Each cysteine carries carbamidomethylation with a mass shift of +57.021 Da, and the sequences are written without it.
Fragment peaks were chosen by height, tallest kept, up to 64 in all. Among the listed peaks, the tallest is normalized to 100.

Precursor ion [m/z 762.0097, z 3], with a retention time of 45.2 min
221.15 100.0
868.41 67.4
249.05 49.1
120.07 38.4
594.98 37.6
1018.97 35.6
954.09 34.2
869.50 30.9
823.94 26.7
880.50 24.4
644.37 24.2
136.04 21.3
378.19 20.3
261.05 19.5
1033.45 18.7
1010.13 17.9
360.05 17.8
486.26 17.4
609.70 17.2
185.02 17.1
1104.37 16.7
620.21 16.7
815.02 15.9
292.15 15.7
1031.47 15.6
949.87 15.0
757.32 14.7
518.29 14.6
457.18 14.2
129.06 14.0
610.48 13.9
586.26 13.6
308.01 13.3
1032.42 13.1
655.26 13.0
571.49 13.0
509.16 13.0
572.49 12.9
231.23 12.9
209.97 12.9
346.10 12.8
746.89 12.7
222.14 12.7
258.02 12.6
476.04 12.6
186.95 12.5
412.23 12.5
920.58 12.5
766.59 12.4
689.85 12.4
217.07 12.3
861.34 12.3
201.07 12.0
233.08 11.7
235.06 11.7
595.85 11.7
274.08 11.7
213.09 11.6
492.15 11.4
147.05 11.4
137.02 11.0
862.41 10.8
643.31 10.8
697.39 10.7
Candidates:
1) TFEFLDEDVPDDSSNR[Label:13C(6)15N(4)]DHK[Label:13C(6)15N(2)] | 99%
Elemental formula: C84[13C]12H140N20[15N]6O38
Theoretical neutral mass: 2283.0047 Da
Mass error: +1.1 ppm
Bonds covered: 9 of 18
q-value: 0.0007
Protein's organism: Saccharomyces cerevisiae
Neutral mass: 2283.007 Da
Annotation: 120.07 Imm-F | 221.15 a(2) | 249.05 b(2) | 274.08 y(2)-H2O | 292.15 y(2) | 360.05 b(3)-H2O | 378.19 b(3) | 594.98 y(10)^2 | 620.21 b(5)-H2O | 644.37 y(11)^2 | 746.89 b(13)-H2O^2 | 757.32 y(6)-NH3 or y(13)-H2O^2 | 766.59 y(13)^2 | 823.94 y(14)^2 | 861.34 y(7) | 880.50 y(15)^2 | 954.09 y(16)^2

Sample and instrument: This one is from Saccharomyces cerevisiae. The study asks whether the conserved aspartic protease Ddi1 helps repair DNA-protein crosslinks in budding yeast. Chromatin from yeast lacking WSS1 and DDI1, complemented with either wild-type DDI1 or the protease-dead ddi1-D220A and treated with hydroxyurea, was compared by SILAC proteomics. Conditions of this sample: material: chromatin fraction. The enzyme used for digestion was trypsin. Instrument: Orbitrap Fusion, HCD. The fragment scans are low resolution (about ±0.5 m/z).